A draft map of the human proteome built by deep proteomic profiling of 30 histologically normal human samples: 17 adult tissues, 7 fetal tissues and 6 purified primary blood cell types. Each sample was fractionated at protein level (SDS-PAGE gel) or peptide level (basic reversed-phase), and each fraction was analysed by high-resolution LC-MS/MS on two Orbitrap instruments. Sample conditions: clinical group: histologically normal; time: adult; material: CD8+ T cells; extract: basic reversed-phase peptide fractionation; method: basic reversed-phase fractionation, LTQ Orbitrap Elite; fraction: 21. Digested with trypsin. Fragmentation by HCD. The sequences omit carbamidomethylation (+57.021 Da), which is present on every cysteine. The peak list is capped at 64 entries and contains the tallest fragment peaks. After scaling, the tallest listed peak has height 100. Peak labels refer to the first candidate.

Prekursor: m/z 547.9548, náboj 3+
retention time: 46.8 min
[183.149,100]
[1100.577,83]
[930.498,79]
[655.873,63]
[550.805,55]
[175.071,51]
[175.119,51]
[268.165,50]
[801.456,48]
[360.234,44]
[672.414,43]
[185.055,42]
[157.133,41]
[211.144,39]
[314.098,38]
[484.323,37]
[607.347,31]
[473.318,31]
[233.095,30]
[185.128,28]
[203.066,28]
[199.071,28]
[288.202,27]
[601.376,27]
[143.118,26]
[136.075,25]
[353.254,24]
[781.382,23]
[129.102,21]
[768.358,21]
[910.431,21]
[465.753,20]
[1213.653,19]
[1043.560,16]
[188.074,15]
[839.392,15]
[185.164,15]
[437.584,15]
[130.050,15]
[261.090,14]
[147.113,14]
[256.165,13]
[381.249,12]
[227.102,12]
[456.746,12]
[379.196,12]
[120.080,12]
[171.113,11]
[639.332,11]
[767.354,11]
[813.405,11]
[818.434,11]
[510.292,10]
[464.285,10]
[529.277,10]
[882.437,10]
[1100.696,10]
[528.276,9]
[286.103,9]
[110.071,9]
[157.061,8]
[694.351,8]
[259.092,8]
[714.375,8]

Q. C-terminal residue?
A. R (arginine).

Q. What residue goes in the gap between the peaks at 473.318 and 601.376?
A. The difference is 128.058, which corresponds to glutamine (Q), residue mass 128.059.

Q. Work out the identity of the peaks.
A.
175.119  y1
360.234  y3
473.318  y4
601.376  y5
672.414  y6
801.456  y7
930.498  y8
465.753  y8++
550.805  y10++
607.347  y11++
655.873  y12++
437.584  y12+++
203.066  b2
456.746  y8-H2O++
185.055  b2-H2O
314.098  b3-H2O
175.071  a2
143.118  int. LG-CO
171.113  int. LG
183.149  int. PL-CO
211.144  int. PL
227.102  int. EP
259.092  int. EE
268.165  int. PLG
381.249  int. PLGI
510.292  int. PLGIE
639.332  int. PLGIEE

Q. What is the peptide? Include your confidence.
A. DSEPLGIEEAQIGKR
ID confidence: 99%